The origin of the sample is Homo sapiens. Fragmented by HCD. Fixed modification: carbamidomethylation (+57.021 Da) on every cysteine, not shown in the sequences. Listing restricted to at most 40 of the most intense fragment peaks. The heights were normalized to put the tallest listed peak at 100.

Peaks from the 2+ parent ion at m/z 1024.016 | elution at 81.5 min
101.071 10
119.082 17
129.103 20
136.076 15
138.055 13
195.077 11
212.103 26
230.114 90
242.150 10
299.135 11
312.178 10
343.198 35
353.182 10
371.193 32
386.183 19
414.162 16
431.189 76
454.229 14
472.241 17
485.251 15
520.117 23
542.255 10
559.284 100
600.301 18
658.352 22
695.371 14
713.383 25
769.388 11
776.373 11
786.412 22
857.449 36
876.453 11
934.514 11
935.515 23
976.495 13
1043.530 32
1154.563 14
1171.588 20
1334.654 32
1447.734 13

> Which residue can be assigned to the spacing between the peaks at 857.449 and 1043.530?
A gap of 186.081 fits tryptophan (W), residue mass 186.079.

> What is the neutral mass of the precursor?
(m/z − 1.00728) × 2 = 2046.017 Da.

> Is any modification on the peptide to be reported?
No, nothing to report.

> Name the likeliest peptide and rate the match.
#1 TQLEQLYQWAQVKPNSN	99%

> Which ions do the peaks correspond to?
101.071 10 Q immonium
119.082 17 ?
129.103 20 ?
136.076 15 Y immonium
138.055 13 ?
195.077 11 ?
212.103 26 b2-H2O
230.114 90 b2
242.150 10 internal QL
299.135 11 internal PNS
312.178 10 ?
343.198 35 b3
353.182 10 internal QLE-H2O
371.193 32 internal QLE
386.183 19 internal QWA
414.162 16 y4-NH3
431.189 76 y4
454.229 14 b4-H2O
472.241 17 b4
485.251 15 internal WAQV
520.117 23 ?
542.255 10 y5-NH3
559.284 100 y5
600.301 18 b5
658.352 22 y6
695.371 14 b6-H2O
713.383 25 b6
769.388 11 y7-NH3
776.373 11 ?
786.412 22 y7
857.449 36 y8
876.453 11 b7
934.514 11 ?
935.515 23 ?
976.495 13 ?
1043.530 32 y9
1154.563 14 y10-NH3
1171.588 20 y10
1334.654 32 y11
1447.734 13 y12